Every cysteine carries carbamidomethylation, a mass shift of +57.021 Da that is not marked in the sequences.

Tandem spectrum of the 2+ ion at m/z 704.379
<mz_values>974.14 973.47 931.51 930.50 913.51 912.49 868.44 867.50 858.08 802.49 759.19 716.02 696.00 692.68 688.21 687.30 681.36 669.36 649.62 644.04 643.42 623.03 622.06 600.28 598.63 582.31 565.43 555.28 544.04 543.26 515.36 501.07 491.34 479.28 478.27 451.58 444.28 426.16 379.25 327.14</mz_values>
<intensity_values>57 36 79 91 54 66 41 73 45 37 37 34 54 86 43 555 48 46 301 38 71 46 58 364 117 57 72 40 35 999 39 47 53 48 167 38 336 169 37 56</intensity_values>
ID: VILGASSGSSAPKSF
Probability correct: 90%
Modifications: none
Formula: C62H102N16O21
Cleavages seen: 3 of 14
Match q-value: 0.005
Observed mass: 1406.743 Da
Fragment matches:
a5	426.16
y4	478.27
y4 isotope	479.28
y13²⁺	598.63
y9	867.50
y9 isotope	868.44
b11-H2O	912.49
b11	930.50

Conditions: The sample material stems from Homo sapiens. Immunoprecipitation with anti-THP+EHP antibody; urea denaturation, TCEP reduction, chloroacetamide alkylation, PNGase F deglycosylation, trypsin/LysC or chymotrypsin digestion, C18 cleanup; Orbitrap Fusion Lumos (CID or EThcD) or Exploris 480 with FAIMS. Enzyme used for proteolysis: chymotrypsin. Fragmentation used: CID. The fragment scans are low resolution (about ±0.5 m/z).